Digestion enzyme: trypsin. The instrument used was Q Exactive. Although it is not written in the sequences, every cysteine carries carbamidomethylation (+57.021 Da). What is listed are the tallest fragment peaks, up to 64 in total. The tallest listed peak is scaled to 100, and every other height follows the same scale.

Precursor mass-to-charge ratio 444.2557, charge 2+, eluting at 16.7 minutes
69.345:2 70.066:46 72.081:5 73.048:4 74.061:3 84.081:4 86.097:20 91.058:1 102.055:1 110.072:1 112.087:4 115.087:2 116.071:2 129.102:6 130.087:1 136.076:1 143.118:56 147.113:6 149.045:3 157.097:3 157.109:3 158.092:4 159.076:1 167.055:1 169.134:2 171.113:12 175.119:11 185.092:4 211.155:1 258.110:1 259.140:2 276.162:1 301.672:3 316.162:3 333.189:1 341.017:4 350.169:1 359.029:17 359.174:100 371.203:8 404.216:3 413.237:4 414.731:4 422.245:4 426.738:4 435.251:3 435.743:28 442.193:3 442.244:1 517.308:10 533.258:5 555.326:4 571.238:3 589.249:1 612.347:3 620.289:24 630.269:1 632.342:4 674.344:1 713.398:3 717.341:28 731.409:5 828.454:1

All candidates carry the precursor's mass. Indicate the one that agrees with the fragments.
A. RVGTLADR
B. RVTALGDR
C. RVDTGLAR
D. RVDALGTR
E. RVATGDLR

RVDALGTR, choice D.

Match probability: 99%
Peak identities: Imm-V at 72.08 | Imm-T at 74.06 | Imm-L/I at 86.10 | Imm-R-NH3 at 112.09 | y1-H2O at 157.11 | y1-NH3 at 158.09 | y1 at 175.12 | y2-NH3 at 259.14 | y2 at 276.16 | y3-NH3 at 316.16 | y3 at 333.19 | b3 at 371.20 | precursor-H2O^2 at 435.25 | precursor-NH3^2 at 435.74 | b4 at 442.24 | y5 at 517.31 | b5 at 555.33 | b6 at 612.35 | y6 at 632.34 | b7 at 713.40 | y7 at 731.41